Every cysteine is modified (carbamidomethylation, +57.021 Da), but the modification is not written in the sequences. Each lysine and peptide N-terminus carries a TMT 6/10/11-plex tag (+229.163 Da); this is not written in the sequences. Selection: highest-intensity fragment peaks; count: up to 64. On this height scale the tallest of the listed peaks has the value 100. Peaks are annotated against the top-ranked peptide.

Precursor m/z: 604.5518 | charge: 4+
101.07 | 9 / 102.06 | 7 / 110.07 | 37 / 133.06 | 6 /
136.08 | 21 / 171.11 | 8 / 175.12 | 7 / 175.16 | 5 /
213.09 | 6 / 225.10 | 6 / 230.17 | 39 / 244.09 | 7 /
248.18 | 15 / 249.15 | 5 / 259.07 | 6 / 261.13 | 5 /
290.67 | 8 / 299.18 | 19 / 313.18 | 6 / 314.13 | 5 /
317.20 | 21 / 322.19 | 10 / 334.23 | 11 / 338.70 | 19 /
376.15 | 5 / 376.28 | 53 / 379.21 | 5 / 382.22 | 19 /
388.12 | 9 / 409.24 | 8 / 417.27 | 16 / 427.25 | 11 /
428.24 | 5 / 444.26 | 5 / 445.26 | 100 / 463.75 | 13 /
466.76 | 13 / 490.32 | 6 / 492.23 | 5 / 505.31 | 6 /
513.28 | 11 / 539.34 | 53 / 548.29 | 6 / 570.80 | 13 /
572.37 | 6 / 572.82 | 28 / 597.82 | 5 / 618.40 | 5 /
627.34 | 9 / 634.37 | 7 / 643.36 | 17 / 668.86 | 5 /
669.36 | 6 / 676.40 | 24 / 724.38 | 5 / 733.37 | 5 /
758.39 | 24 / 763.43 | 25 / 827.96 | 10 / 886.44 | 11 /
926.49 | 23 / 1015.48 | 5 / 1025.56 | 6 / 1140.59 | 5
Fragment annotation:
  445.26 b(2)
  539.34 y(2)
  376.28 y(1)
  230.17 tag ion
  110.07 Imm-H
  763.43 y(4)
  758.39 b(5)
  676.40 y(3)
  926.49 y(5)
  136.08 Imm-Y
  317.20 b(1)
  338.70 y(3)++
  382.22 y(4)++
  643.36 b(4)
  417.27 a(2)
  463.75 y(5)++
  570.80 y(7)++
  886.44 b(6)
  427.25 b(2)-H2O
  513.28 y(6)++
  101.07 Imm-Q
  627.34 y(8)++
  244.09 DQ internal
  102.06 Imm-E
  225.10 SH internal
  1025.56 y(6)
  376.15 M[Oxidation]LD internal
  1140.59 y(7)
  261.13 M[Oxidation]L internal
  1015.48 b(7)
  314.13 PTD internal
  428.24 b(2)-NH3
Proposed sequence: SQPTDQEM[Oxidation]LDVYSHYK, 99%
Modified residues: oxidation on M8 | Theoretical neutral mass: 2414.1830 Da | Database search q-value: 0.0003 | Observed mass: 2414.178 Da

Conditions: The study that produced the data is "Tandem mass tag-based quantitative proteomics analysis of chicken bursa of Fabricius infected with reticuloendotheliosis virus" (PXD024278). Derived from Gallus gallus. Recorded for this sample: strain: specific-pathogen-free chicken; material: bursa of Fabricius; fraction: 5. The digestion used trypsin. The peptide ions were fragmented by HCD; the mass spectrometer was Q Exactive Plus.